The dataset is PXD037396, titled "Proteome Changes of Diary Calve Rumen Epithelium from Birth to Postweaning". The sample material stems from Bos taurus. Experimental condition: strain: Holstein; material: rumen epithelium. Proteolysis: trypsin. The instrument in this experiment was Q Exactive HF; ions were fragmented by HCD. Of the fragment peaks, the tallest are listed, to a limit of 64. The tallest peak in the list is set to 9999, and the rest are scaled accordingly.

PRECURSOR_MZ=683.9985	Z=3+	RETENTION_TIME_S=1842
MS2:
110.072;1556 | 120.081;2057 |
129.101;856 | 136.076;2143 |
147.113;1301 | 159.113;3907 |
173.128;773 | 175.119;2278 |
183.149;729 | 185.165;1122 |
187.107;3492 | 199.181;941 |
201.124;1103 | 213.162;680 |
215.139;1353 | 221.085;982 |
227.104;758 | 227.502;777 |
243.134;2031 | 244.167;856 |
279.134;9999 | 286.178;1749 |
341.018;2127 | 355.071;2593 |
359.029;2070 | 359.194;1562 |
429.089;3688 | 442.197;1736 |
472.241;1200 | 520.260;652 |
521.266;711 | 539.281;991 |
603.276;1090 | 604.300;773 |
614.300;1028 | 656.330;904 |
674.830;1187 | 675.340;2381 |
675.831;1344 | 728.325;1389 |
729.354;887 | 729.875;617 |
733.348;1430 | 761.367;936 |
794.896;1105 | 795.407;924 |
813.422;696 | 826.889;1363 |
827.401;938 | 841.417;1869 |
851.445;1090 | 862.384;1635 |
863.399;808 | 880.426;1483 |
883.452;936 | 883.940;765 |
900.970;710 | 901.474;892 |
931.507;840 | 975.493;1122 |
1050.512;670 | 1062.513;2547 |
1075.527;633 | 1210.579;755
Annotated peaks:
y1	175.12
y5	604.30
y6	733.35
y7	862.38
y8	975.49
y9	1062.51
b5	614.30
b6	728.33
b7	841.42
b9	1075.53
a7	813.42
Imm-F	120.08
Best match: QVRDDNLFSLEEEGKDR - 99%
Mass error: -1.3 ppm
Intensity explained: 18%
Organism: Bos taurus
Observed mass: 2048.974 Da
Residues whose order the peaks leave open: Q1-D5, E13-D16